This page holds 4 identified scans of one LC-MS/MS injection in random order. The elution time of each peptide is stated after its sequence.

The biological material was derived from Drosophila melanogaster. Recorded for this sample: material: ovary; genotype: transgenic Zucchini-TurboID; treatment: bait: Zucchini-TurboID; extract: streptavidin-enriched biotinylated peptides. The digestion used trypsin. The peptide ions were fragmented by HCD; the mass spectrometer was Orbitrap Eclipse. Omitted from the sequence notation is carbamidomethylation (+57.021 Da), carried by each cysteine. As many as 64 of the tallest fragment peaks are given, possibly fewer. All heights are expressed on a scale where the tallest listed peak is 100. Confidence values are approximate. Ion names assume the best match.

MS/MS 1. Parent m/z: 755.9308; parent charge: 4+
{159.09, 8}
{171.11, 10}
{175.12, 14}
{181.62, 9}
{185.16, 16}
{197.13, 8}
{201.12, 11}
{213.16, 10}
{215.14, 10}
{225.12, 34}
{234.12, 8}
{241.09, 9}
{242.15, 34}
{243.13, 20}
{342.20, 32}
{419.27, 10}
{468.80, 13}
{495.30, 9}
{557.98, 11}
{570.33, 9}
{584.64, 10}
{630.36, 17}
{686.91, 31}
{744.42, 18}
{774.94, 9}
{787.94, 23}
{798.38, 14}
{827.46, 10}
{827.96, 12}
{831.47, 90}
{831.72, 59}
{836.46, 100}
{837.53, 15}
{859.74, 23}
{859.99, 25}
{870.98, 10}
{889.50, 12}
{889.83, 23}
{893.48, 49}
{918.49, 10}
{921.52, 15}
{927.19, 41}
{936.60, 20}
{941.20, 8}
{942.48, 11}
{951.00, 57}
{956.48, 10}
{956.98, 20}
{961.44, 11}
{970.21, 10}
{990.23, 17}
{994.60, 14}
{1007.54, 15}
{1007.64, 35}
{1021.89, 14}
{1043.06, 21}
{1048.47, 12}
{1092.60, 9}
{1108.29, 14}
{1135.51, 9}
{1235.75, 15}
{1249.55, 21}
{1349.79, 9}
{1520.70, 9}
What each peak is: internal VA 171.11; y1 175.12; internal IV-CO 185.16; internal IS 201.12; internal IV 213.16; b2-NH3 225.12; b2 242.15; b8(2+) 419.27; b9(2+) 468.80; y15(3+) 557.98; y5 570.33; y11(2+) 630.36; y12(2+) 686.91; y13(2+) 744.42; y14(2+) 787.94; y15-H2O(2+) 827.46; y15-H2O(2+) isotope 827.96; y15(2+) 836.46; b8 837.53; y25(3+) 889.50; y25(3+) isotope 889.83; y16(2+) 893.48; y26(3+) 927.19; b9 936.60; y17-NH3(2+) 942.48; y17(2+) 951.00; y18(2+) 1007.54; b10 1007.64; y19(2+) 1043.06; y20(2+) 1092.60; b12 1235.75; b13 1349.79
Peptide: LQLAARAIVAIDNPSDIFVISSRPIGQR [firm]
Elution time: 62.0 minutes

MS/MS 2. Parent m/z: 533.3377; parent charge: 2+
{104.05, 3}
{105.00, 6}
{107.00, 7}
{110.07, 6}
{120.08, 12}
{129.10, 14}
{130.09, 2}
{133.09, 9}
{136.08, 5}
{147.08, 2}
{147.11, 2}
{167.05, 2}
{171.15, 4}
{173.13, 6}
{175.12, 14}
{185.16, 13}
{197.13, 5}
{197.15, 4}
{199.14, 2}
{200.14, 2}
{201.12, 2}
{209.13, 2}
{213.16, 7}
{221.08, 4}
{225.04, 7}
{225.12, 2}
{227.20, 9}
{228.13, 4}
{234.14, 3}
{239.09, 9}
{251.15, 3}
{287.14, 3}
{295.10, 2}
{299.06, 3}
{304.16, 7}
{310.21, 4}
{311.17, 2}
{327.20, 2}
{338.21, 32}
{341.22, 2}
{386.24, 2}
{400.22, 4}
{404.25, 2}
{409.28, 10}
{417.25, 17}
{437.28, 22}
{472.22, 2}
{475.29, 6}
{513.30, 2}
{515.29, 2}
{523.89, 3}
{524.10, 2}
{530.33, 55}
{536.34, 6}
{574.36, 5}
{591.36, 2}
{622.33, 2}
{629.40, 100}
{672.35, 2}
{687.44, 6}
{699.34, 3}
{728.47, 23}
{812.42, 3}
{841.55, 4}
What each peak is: internal VV-CO 171.15; y1 175.12; a2 197.13; internal VV 199.14; b2 225.12; y2-NH3 287.14; y2 304.16; a3 310.21; b3 338.21; y3-NH3 400.22; a4 409.28; y3 417.25; b4 437.28; y4-NH3 513.30; y4 530.33; b5 536.34; y5 629.40; y6 728.47; y7 841.55
Peptide: [-17.0265]-QILVVLLER [firm]
Another precursor seems to contribute: VINLLASAMLVAGTVK (3+), giving y1 147.11; b2 213.16; b3 327.20; y4 404.25; y5 475.29; y6 574.36; y7 687.44
Elution time: 83.4 minutes

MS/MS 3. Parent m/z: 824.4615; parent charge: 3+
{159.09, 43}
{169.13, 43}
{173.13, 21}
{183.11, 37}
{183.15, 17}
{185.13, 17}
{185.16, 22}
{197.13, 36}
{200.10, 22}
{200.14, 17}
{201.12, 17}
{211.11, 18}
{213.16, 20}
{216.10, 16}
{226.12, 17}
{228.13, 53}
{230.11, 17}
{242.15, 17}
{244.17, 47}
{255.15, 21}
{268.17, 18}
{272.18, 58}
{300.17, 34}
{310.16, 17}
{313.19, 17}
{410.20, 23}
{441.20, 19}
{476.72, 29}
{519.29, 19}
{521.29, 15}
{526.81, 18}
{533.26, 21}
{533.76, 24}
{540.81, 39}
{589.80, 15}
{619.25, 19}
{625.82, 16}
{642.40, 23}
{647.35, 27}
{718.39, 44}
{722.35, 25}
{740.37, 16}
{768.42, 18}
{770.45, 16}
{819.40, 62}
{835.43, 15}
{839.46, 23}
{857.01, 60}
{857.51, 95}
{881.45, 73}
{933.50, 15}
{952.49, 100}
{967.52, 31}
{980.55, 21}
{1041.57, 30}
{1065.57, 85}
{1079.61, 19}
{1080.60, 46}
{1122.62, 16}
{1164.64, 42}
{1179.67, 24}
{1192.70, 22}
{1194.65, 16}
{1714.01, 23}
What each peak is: a2 200.14; b2-NH3 211.11; b2 228.13; y2 244.17; internal LAQ 313.19; y4 519.29; y5 647.35; y6 718.39; y7 881.45; y8 952.49; b19-H2O(2+) 1041.57; y9 1065.57; y20(2+) 1122.62; y10 1164.64; b11 1194.65
Peptide: LNPNDTKVLAQLVIAYAQFQPK [firm]
Elution time: 72.0 minutes

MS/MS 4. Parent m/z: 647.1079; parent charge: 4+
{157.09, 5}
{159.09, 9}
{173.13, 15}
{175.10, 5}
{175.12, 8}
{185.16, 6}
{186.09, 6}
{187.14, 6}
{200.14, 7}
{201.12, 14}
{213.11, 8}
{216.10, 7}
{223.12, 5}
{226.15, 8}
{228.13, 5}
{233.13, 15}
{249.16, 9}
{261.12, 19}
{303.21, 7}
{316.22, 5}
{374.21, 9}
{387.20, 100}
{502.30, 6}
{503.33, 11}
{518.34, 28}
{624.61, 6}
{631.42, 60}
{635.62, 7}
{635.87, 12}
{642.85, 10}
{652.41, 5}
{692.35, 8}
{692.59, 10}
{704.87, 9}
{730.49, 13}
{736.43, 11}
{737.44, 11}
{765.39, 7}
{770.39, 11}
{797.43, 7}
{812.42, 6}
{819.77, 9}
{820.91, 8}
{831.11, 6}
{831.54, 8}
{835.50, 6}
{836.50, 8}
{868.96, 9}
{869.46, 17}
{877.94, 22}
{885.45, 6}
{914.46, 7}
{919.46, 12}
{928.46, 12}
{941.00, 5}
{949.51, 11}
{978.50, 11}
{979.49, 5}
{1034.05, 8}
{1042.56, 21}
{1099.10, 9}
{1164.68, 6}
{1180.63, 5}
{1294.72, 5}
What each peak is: imm. W 159.09; internal TV-CO 173.13; internal LN-CO 200.14; internal TV 201.12; internal TN 216.10; b2 226.15; internal LN 228.13; internal PY-CO 233.13; internal PY 261.12; y2 303.21; y5(2+) 316.22; internal PYI 374.21; internal IWS 387.20; b4 502.30; y4 518.34; y5 631.42; precursor-NH3(4+) 642.85; b11(2+) 704.87; y6 730.49; b12(2+) 770.39; y20(3+) 819.77; b13(2+) 820.91; y7 831.54; b14(2+) 877.94; b15-H2O(2+) 919.46; b15(2+) 928.46; y16-NH3(2+) 941.00; y16(2+) 949.51; y17-NH3(2+) 1034.05; y17(2+) 1042.56; y18(2+) 1099.10; y19(2+) 1180.63
Peptide: KPYIWSYSRLNMTNTVLSKRK [firm]
Elution time: 29.9 minutes